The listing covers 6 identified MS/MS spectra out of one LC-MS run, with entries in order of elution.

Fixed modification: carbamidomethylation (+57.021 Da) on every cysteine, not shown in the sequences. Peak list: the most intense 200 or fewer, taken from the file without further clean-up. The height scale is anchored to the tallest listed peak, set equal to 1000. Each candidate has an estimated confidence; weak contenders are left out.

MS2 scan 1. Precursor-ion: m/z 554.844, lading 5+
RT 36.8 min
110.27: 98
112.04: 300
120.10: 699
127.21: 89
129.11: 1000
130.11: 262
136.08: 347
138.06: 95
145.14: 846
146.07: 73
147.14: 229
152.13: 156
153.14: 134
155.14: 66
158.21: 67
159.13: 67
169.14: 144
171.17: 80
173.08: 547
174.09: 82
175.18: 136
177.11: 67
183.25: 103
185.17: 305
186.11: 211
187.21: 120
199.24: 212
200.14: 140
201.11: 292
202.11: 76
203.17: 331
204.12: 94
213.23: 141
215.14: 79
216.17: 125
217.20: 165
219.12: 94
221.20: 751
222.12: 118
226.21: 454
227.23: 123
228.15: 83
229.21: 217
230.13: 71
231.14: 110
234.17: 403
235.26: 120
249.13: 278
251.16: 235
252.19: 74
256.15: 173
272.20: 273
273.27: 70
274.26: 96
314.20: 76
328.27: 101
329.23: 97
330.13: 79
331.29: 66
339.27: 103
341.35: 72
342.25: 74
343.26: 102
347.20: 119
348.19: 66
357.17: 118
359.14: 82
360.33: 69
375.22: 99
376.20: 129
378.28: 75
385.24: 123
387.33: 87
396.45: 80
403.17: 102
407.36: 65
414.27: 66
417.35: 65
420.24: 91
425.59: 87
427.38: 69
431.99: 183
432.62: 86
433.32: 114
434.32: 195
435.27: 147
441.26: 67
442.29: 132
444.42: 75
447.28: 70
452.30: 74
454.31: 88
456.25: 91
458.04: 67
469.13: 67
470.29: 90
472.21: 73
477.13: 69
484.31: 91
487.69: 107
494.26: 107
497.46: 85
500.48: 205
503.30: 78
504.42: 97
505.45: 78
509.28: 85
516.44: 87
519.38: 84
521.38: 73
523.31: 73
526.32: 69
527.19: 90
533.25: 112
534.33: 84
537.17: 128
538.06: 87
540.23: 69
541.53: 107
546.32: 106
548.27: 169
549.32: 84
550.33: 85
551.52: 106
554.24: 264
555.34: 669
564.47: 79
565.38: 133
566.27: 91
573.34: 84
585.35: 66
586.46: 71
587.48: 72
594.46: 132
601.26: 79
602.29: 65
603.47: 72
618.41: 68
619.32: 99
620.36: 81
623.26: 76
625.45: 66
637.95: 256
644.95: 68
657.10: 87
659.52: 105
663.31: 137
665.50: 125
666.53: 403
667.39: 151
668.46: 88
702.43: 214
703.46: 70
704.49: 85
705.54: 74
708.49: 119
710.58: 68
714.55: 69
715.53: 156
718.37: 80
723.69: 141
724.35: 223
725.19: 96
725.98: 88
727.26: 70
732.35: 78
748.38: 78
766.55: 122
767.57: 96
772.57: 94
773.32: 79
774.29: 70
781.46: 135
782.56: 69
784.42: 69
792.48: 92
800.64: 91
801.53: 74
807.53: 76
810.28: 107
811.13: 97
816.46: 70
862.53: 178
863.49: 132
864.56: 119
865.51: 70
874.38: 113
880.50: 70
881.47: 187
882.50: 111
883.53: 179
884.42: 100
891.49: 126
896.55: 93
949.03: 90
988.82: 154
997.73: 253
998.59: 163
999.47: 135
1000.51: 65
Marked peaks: 147.14: y1; 234.17: y2; 347.20: y3; 434.32: y4; 565.38: y5; 702.43: y6; 862.53: y7; 666.53: y12^2; 781.46: y14^2; 883.53: y16^2; 949.03: y17^2; 173.08: b2; 274.26: b3; 792.48: b15^2; 129.11: y1-18; 155.14: b2-18; 145.14: a2; 120.10: imm(F); 703.46: y6 iso1
Hits:
1) TATFMPKPMFGDN[Deamidated]GSGMHCHMSLSK (95%)

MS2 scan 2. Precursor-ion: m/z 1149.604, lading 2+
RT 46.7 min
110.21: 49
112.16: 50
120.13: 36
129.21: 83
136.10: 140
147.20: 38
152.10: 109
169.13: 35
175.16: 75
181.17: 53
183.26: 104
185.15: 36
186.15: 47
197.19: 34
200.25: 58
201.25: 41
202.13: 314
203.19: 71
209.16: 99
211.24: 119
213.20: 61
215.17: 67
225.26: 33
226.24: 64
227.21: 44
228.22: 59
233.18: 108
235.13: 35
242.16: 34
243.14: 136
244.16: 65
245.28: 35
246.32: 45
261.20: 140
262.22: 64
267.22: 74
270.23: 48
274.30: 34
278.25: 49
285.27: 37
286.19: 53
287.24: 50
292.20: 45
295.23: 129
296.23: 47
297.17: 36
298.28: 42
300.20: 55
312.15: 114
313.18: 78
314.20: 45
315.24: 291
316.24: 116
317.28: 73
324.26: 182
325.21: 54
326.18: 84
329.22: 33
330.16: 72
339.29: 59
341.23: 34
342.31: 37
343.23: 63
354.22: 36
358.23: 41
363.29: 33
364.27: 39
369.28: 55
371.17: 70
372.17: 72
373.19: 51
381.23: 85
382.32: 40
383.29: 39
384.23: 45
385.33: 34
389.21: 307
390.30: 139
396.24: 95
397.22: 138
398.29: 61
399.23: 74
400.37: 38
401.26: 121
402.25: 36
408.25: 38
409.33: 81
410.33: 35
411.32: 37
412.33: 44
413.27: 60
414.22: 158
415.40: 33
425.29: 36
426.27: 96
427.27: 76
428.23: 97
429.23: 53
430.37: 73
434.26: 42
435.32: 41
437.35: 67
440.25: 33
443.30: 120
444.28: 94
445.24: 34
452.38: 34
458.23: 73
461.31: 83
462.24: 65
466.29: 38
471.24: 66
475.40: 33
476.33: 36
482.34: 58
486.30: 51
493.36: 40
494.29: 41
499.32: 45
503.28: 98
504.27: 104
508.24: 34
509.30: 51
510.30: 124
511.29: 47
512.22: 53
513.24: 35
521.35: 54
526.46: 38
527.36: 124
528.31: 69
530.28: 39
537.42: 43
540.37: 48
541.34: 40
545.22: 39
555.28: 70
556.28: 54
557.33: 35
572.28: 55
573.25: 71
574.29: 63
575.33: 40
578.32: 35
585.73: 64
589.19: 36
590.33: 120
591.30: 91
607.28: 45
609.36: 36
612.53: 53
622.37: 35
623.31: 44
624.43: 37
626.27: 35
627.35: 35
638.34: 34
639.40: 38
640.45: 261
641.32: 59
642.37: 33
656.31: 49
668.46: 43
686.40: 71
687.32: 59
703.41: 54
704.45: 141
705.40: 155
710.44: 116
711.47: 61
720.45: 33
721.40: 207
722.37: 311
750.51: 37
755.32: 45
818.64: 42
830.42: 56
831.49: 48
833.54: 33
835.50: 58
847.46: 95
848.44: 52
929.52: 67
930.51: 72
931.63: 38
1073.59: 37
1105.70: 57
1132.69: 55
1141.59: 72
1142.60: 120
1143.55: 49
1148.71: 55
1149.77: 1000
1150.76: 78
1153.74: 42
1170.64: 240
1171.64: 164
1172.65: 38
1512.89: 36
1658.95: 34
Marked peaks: 175.16: y1; 466.29: y3; 710.44: y5; 847.46: y6; 1073.59: y8; 1170.64: y9; 228.22: b2; 343.23: b3; 414.22: b4; 527.36: b5; 640.45: b6; 285.27: y2-18; 211.24: b2-17; 326.18: b3-17; 396.24: b4-18; 397.22: b4-17; 509.30: b5-18; 510.30: b5-17; 622.37: b6-18; 623.31: b6-17; 721.40: b7-18; 722.37: b7-17; 200.25: a2; 315.24: a3; 499.32: a5; 612.53: a6; 110.21: imm(H); 120.13: imm(F); 136.10: imm(Y); 415.40: b4 iso1; 511.29: b5-17 iso1; 641.32: b6 iso1; 848.44: y6 iso1; 1171.64: y9 iso1
Hits:
1) QVDAIIVSTSLPPEHPFYQR with an M+1 precursor (90%)

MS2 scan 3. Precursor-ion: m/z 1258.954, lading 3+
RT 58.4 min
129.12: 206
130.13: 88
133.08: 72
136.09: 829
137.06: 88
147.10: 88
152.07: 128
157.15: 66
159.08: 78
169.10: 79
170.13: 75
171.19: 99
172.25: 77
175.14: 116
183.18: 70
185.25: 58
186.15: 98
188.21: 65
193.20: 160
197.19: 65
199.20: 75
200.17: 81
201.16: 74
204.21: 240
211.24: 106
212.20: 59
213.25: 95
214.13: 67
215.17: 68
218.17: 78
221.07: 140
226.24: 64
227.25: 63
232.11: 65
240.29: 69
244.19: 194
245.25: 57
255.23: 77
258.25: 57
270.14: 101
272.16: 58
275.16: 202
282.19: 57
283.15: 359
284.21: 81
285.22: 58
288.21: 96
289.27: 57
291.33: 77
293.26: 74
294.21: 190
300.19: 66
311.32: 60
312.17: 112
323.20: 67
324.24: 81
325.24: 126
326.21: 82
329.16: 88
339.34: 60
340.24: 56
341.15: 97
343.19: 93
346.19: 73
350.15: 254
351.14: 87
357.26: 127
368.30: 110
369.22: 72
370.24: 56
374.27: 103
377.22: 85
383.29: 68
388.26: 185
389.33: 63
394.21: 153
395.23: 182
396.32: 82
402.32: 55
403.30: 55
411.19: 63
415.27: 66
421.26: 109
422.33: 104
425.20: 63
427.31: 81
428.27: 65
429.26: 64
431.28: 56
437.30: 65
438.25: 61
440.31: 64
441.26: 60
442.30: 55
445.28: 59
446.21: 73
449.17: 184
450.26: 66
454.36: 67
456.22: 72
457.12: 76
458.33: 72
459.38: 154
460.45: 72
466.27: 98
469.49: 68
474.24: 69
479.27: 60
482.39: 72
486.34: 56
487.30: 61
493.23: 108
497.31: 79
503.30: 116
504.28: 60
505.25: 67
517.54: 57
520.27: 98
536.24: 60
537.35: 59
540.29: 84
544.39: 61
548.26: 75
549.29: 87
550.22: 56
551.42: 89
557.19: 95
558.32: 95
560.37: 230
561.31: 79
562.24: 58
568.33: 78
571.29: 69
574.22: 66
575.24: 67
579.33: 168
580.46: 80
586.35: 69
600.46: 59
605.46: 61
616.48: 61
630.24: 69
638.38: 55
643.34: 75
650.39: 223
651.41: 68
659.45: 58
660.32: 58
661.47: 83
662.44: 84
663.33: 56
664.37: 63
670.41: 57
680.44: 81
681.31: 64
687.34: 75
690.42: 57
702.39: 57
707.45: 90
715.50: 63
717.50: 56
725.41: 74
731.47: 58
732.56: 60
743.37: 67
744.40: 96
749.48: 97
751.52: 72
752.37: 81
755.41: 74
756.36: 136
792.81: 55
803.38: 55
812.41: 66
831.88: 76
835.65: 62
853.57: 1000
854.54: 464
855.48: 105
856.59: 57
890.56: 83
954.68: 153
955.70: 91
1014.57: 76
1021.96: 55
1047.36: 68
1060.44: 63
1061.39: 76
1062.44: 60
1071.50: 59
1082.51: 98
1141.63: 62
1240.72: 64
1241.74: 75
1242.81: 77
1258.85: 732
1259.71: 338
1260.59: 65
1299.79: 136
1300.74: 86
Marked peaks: 147.10: y1; 204.21: y2; 275.16: y3; 388.26: y4; 459.38: y5; 560.37: y6; 659.45: y7; 756.36: y8; 853.57: y9; 427.31: y9^2; 954.68: y10; 1299.79: y13; 650.39: y13^2; 221.07: b2; 350.15: b3; 449.17: b4; 548.26: b5; 661.47: b6; 129.12: y1-18; 186.15: y2-18; 744.40: b7-18; 193.20: a2; 421.26: a4; 520.27: a5; 136.09: imm(Y); 351.14: b3 iso1; 389.33: y4 iso1; 450.26: b4 iso1; 561.31: y6 iso1; 854.54: y9 iso1; 955.70: y10 iso1; 1300.74: y13 iso1
Hits:
1) GYEVVLTSGPDKDDLACVNEIAQGCQTPPVTALAGK with an M+1 precursor (95%)

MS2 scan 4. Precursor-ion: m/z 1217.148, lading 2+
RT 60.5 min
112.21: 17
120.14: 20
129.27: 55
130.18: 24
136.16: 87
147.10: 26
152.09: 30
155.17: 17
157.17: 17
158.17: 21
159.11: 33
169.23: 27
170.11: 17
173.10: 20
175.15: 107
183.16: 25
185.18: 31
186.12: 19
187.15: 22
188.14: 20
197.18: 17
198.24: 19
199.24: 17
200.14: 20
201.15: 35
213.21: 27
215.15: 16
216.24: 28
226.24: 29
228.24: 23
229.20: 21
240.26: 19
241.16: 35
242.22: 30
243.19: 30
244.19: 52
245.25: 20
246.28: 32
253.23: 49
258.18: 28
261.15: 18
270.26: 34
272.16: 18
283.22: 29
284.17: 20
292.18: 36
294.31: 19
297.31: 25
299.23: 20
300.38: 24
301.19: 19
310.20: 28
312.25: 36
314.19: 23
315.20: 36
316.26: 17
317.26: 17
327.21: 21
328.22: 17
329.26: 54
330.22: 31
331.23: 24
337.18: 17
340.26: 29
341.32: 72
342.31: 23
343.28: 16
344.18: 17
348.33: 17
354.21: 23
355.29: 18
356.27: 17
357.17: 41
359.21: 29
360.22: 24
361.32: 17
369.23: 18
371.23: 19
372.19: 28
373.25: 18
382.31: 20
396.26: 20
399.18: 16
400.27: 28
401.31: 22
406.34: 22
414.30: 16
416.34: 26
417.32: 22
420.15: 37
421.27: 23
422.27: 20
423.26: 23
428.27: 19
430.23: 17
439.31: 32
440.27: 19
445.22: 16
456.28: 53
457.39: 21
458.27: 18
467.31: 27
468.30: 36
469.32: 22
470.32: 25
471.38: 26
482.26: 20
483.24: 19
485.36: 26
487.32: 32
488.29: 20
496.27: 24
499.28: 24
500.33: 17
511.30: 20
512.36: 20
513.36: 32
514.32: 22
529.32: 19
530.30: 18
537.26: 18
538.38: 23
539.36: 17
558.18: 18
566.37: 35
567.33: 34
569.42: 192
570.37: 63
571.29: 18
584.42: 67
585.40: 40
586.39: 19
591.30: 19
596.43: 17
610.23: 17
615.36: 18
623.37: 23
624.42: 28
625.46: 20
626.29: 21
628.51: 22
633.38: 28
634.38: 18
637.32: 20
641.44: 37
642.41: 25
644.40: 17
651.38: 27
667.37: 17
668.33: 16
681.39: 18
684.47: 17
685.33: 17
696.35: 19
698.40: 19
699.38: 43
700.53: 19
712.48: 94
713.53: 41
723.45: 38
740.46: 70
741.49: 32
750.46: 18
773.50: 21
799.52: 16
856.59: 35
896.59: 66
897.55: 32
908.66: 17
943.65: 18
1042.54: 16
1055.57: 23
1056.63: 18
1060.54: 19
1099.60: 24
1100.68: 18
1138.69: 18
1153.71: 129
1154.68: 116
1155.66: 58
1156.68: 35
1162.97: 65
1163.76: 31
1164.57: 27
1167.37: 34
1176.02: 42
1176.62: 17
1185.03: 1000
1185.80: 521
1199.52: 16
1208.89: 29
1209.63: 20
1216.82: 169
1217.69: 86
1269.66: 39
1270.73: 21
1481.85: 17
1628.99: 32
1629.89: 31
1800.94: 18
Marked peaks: 175.15: y1; 633.38: y5; 270.26: b2; 327.21: b3; 513.36: b4; 641.44: b5; 740.46: b6; 1055.57: b9; 1269.66: b11; 158.17: y1-17; 253.23: b2-17; 310.20: b3-17; 496.27: b4-17; 623.37: b5-18; 624.42: b5-17; 723.45: b6-17; 485.36: a4; 712.48: a6; 159.11: imm(W); 741.49: b6 iso1; 1056.63: b9 iso1; 1270.73: b11 iso1
Hits:
1) LRGWQVPAFTLGGEATDIVVM[Oxidation]R with an M+1 precursor (90%)

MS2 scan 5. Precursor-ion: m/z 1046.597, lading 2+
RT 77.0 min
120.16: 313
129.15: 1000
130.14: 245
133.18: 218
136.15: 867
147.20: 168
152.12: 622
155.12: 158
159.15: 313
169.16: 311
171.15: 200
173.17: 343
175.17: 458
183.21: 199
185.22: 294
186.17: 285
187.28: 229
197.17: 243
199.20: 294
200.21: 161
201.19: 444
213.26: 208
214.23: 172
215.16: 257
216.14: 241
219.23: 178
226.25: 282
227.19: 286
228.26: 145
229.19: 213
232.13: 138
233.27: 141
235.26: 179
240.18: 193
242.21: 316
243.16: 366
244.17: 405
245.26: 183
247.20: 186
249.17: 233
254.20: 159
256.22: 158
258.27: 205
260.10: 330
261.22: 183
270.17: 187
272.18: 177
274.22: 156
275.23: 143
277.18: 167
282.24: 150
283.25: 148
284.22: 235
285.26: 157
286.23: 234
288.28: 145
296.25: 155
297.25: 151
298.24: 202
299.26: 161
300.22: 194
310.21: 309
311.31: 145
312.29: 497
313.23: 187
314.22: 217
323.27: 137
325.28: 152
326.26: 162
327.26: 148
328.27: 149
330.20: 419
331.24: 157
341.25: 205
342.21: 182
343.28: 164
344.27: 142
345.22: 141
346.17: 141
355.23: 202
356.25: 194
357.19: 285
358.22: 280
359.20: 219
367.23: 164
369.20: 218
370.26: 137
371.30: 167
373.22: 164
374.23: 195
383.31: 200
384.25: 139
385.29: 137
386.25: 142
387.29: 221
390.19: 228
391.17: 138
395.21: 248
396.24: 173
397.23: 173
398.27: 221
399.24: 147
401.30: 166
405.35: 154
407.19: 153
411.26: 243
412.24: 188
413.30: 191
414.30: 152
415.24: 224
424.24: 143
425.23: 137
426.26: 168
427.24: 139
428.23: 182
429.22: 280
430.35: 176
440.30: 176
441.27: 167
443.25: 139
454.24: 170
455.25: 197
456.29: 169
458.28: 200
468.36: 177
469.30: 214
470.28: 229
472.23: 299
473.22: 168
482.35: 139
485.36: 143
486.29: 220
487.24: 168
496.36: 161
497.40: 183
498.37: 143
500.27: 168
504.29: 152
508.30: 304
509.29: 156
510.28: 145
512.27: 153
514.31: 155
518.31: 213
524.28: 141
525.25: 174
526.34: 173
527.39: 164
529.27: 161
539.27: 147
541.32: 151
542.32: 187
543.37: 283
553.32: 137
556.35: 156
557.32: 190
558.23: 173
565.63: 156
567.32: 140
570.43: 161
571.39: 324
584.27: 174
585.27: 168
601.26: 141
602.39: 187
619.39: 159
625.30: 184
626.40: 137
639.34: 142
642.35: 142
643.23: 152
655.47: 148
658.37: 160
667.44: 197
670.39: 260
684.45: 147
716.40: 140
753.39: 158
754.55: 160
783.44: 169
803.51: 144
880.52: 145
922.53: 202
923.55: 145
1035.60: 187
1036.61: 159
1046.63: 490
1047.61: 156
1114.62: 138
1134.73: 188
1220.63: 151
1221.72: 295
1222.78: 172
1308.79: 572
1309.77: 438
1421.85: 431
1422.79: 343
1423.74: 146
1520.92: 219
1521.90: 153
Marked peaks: 175.17: y1; 395.21: y3; 508.30: y4; 922.53: y8; 1035.60: y9; 1134.73: y10; 1221.72: y11; 1308.79: y12; 1421.85: y13; 1520.92: y14; 242.21: b2; 357.19: b3; 472.23: b4; 571.39: b5; 670.39: b6; 783.44: b7; 619.39: y5-18; 803.51: y7-18; 454.24: b4-18; 455.25: b4-17; 553.32: b5-18; 543.37: a5; 136.15: imm(Y); 923.55: y8 iso1; 1222.78: y11 iso1; 1309.77: y12 iso1; 1422.79: y13 iso1; 1521.90: y14 iso1
Hits:
1) LKDDVVISSVITALELGYR with an M+1 precursor (99%)

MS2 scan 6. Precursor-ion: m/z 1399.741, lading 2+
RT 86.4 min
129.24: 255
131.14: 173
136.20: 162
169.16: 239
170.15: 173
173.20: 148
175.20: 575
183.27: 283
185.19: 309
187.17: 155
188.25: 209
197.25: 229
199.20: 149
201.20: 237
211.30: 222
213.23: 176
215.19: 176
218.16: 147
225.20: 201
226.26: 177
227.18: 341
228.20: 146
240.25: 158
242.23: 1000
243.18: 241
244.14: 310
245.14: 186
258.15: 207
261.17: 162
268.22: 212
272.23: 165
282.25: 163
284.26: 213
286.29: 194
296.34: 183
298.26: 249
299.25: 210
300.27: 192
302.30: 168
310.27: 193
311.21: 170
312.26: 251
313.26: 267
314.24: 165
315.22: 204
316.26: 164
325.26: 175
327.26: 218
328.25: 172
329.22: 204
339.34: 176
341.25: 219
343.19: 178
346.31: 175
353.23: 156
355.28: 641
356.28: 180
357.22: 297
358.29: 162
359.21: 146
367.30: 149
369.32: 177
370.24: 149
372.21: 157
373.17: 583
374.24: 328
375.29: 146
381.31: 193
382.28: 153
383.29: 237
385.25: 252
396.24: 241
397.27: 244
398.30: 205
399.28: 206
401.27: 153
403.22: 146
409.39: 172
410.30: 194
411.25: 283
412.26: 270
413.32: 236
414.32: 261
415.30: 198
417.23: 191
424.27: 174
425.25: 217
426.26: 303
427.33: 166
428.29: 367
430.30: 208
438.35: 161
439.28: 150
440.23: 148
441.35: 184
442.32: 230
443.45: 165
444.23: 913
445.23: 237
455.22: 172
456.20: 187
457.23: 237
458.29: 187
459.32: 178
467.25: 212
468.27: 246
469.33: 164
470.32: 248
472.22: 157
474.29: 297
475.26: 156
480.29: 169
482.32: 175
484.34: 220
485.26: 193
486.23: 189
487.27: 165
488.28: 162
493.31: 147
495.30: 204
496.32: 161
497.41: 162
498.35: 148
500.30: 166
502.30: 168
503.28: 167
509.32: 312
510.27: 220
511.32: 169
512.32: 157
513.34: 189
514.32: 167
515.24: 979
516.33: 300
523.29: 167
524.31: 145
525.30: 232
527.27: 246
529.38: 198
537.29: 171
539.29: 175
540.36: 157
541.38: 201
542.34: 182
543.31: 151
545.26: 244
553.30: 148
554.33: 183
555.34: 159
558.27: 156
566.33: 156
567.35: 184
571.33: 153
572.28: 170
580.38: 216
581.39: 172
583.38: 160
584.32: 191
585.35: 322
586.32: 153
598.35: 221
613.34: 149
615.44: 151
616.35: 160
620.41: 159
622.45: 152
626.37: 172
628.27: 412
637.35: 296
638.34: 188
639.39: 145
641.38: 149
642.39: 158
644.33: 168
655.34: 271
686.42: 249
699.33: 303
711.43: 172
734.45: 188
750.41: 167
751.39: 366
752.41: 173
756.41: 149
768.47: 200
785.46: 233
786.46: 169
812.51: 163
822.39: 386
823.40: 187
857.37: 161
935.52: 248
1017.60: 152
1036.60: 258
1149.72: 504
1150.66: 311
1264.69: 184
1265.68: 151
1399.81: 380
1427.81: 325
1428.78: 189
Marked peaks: 175.20: y1; 417.23: y3; 474.29: y4; 637.35: y5; 751.39: y6; 822.39: y7; 935.52: y8; 1036.60: y9; 1149.72: y10; 1264.69: y11; 1427.81: y12; 242.23: b2; 355.28: b3; 426.26: b4; 541.38: b5; 598.35: b6; 786.46: b8; 399.28: y3-18; 457.23: y4-17; 225.20: b2-17; 523.29: b5-18; 580.38: b6-18; 768.47: b8-18; 327.26: a3; 513.34: a5; 136.20: imm(Y); 356.28: b3 iso1; 752.41: y6 iso1; 823.40: y7 iso1; 1150.66: y10 iso1; 1265.68: y11 iso1; 1428.78: y12 iso1
Hits:
1) LQLADGSTALVTTVYDLTLANYGLER with an M+1 precursor (99%)

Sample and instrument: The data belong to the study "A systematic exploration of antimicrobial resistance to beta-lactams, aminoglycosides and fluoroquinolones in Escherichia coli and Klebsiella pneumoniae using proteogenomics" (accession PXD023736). Species: Escherichia coli. Recorded for this sample: material: cell pellet; medium: Mueller-Hinton II broth; time: overnight culture. Protein digestion was performed with trypsin. Fragmentation by HCD; spectra measured on Orbitrap Fusion Lumos. Fragment m/z values are accurate only to about 0.5.